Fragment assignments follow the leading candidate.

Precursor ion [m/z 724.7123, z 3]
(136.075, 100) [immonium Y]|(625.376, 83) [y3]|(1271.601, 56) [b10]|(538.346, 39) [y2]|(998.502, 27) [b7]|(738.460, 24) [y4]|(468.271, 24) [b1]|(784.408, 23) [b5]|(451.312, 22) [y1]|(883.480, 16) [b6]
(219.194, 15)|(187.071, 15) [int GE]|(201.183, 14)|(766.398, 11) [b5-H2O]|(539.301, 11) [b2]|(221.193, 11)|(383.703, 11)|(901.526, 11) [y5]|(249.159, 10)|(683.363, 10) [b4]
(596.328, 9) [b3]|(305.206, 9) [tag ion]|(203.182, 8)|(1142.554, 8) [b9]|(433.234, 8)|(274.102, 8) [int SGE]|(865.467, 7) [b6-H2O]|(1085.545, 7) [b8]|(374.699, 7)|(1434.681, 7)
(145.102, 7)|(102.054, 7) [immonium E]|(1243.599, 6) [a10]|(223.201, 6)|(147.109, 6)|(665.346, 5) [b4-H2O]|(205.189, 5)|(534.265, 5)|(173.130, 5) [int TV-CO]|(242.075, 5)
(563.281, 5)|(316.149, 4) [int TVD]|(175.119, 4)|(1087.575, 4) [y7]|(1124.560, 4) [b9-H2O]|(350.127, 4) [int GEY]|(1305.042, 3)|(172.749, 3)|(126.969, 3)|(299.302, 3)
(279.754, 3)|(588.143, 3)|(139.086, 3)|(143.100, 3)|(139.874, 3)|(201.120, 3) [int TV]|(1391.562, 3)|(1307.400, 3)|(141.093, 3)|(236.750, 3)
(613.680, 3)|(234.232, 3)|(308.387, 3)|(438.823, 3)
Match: (itraq8)-YAGSTVDSGEYLSSK(itraq8)
P(correct): 99%
Formula: C81[13C]14H150N22[15N]2O33; Mass error: -2.6 ppm; Matched intensity: 75%; Bonds covered: 14 of 14; Observed mass: 2171.115 Da; Order taken from the database: none

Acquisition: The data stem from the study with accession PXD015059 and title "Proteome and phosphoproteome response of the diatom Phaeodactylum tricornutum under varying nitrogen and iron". The sample was prepared from Phaeodactylum tricornutum. Sample conditions: material: cells; fraction: fraction 2. Instrument = LTQ Orbitrap Velos.